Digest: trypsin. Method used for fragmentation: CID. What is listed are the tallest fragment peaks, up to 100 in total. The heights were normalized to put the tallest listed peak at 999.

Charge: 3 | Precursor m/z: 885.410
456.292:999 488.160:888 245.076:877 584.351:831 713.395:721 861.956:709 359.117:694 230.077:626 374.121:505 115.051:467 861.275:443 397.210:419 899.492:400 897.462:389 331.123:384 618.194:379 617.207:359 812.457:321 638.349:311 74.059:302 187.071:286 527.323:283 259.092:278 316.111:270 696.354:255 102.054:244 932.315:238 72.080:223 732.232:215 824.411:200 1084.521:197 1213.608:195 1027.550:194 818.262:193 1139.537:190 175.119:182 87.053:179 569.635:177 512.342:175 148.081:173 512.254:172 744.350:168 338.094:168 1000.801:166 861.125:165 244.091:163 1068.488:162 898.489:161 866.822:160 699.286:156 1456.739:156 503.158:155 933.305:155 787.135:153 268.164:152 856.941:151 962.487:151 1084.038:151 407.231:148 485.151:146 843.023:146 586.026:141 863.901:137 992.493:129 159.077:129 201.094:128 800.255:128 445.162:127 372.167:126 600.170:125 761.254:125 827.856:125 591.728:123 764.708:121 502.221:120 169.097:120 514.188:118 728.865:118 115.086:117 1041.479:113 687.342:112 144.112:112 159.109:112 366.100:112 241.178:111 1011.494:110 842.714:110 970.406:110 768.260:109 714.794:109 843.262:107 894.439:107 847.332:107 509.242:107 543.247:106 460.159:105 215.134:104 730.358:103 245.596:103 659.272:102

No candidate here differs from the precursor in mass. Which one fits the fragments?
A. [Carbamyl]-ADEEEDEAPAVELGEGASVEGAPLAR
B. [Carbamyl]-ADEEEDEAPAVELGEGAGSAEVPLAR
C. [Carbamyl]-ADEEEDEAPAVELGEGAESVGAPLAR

A, which is [Carbamyl]-ADEEEDEAPAVELGEGASVEGAPLAR.

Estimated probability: 0.90
Labelled peaks: {"y4": 456.292, "b4": 488.160, "internal DE": 245.076, "y6": 584.351, "y7": 713.395, "y18++": 861.956, "b3": 359.117, "b2": 230.077, "internal DEE": 374.121, "b1": 115.051, "b7": 861.275, "internal PAVE": 397.210, "y9": 899.492, "y19++": 897.462, "a3": 331.123, "b5": 617.207, "y8": 812.457, "internal GE": 187.071, "y5": 527.323, "internal EE": 259.092, "internal DEA": 316.111, "y7-NH3": 696.354, "Imm-E": 102.054, "b8": 932.315, "Imm-V": 72.080, "b6": 732.232, "y13": 1213.608, "y11": 1027.550, "y23-H2O++": 1139.537, "y1": 175.119, "internal GEG": 244.091, "internal DEEE": 503.158, "internal PAV": 268.164, "y22++": 1084.038, "internal AS": 159.077, "internal AP": 169.097, "b7-H2O": 843.262}